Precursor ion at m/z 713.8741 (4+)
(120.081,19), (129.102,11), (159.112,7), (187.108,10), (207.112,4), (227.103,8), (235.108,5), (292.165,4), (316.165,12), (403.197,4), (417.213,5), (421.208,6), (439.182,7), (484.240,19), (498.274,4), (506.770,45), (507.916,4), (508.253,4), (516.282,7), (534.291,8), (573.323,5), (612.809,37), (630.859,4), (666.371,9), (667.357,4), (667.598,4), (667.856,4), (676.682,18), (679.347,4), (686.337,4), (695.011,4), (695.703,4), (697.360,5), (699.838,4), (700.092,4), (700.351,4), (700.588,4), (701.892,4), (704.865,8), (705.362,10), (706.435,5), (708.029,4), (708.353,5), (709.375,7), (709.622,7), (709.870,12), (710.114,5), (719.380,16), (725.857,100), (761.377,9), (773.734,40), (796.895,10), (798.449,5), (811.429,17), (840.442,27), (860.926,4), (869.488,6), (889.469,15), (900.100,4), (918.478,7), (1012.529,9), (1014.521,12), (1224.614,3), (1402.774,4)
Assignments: 1012.529 y(9), 506.770 y(9)^2, 1224.614 y(11), 612.809 y(11)^2, 725.857 y(13)^2, 484.240 y(13)^3, 761.377 y(14)^2, 507.916 y(14)^3, 796.895 y(15)^2, 860.926 y(16)^2, 1014.521 y(19)^2, 676.682 y(19)^3, 719.380 y(20)^3, 773.734 y(21)^3, 811.429 y(22)^3, 840.442 y(23)^3, 889.469 y(24)^3, 918.478 y(25)^3, 187.108 b(2), 421.208 b(4), 534.291 b(5), 697.360 b(6), 630.859 b(11)^2, 666.371 b(12)^2, 1402.774 b(13), 701.892 b(13)^2, 316.165 b(3)-18, 403.197 b(4)-18, 516.282 b(5)-18, 679.347 b(6)-18, 159.112 a(2), 709.375 precursor-18^4, 709.622 precursor-17^4, 207.112 int. SF-28, 227.103 int. PE, 235.108 int. SF, 292.165 int. YK, 439.182 int. PEPD, 120.081 Imm-F, 508.253 y(14)^3+i, 709.870 precursor-17^4+i, 710.114 precursor-17^4+2i
Proposed peptide: VSFSLYKPPIQAAPEPDPGNWAKSPR
Confidence: high
PTMs: none
Chemical formula: C132H198N34O37
Calculated monoisotopic mass: 2851.4657 Da
Share of listed intensity explained: 83%

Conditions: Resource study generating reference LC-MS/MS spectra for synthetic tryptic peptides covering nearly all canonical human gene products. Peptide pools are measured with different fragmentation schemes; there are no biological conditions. Sample details: run type: standard. Fragmentation was done with HCD. Material: synthetic peptides.